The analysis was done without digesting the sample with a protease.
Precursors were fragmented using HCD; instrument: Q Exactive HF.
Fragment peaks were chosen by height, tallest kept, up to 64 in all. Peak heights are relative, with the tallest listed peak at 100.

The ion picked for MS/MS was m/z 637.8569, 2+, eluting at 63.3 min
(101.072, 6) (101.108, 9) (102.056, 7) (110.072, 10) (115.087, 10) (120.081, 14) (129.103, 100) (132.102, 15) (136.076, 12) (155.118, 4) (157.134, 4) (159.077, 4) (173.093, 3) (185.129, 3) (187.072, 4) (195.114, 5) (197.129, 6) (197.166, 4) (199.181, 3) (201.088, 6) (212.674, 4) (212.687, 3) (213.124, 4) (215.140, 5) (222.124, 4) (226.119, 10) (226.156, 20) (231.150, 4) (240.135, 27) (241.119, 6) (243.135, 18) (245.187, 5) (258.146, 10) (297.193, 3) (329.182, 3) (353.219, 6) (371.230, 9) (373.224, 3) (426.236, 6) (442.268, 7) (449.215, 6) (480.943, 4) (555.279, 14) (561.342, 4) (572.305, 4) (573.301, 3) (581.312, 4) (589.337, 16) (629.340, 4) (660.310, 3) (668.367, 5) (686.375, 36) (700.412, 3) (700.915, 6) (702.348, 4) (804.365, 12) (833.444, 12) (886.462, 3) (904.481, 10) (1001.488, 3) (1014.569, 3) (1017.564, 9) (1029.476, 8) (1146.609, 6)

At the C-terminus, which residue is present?
L/I (leucine or isoleucine).

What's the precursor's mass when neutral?
Using (m/z − 1.00728) × 2, the mass is 1273.699 Da.

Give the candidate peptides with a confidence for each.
{"KEIAFPKAEEL": "99%"}

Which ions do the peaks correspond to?
101.11	a1
102.06	imm. E
120.08	imm. F
132.10	y1
157.13	int IA-CO
173.09	int AE-CO
185.13	int IA
201.09	int AE
226.16	int PK
240.14	b2-H2O
241.12	b2-NH3
243.14	y2-H2O
258.15	b2
297.19	int PKA
329.18	int KAE
353.22	b3-H2O
371.23	b3
373.22	int FPK
426.24	int PKAE
442.27	b4
555.28	int PKAEE
561.34	a5
572.31	b10++
589.34	b5
629.34	precursor-NH3++
833.44	y7
886.46	y8-H2O
904.48	y8
1014.57	b9
1017.56	y9
1146.61	y10

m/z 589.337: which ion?
The ion at m/z 589.337 is b5, corresponding to the first 5 residues (KEIAF), charge 1+.

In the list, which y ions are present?
y1, y7, y8, y9 and y10.

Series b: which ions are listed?
b2, b3, b4, b5, b9 and b10.